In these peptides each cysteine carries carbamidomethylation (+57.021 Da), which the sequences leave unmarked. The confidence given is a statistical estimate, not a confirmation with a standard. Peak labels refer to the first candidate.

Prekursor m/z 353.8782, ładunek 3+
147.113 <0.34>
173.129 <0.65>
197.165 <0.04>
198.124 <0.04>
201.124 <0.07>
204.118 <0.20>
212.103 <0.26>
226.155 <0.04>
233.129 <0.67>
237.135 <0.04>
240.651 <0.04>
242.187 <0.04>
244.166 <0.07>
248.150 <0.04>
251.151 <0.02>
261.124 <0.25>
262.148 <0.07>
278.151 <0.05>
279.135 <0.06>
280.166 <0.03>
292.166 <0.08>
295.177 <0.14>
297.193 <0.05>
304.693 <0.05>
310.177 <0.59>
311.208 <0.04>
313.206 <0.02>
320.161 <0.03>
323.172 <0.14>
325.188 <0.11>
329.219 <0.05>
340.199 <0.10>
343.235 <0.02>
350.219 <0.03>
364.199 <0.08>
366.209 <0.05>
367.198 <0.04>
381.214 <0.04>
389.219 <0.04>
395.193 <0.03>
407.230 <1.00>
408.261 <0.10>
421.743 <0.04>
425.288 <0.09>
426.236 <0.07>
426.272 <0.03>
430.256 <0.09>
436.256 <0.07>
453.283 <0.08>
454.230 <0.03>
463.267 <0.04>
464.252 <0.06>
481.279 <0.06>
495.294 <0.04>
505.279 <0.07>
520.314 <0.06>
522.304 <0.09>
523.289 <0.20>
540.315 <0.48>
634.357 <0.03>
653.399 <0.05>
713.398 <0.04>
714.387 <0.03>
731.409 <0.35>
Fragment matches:
y(1)	147.11
y(2)	310.18
y(3)	407.23
y(3)++	204.12
y(4)	520.31
y(5)	634.36
y(6)	731.41
y(6)++	366.21
y(7)++	430.26
b(2)	201.12
b(3)	329.22
b(4)	426.27
b(5)	540.32
b(6)	653.40
y(2)-H2O	292.17
y(3)-H2O	389.22
y(6)-NH3	714.39
y(7)-NH3++	421.74
b(3)-H2O	311.21
b(4)-H2O	408.26
b(5)-H2O	522.30
b(5)-NH3	523.29
b(5)-NH3++	262.15
a(2)	173.13
internal PN	212.10
internal KP	226.16
internal PY-CO	233.13
internal LK	242.19
internal PY	261.12
internal PNI	325.19
internal KPN	340.20
internal LKPN	453.28
ID: SLKPNIPYK
Confidence: confident, 99%
Mods: none; Molecular formula: C50H82N12O13; Mass error: +0.3 ppm; Intensity explained: 79%; Precursor neutral mass: 1058.613 Da

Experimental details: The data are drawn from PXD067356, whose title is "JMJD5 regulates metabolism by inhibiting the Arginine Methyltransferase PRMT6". The study's record names Homo sapiens and Mus musculus. Sample details: genotype: JMJD5 catalytically dead mutant. The protein sample was treated with trypsin for digestion. How were the spectra acquired? On Orbitrap Fusion Lumos, using HCD.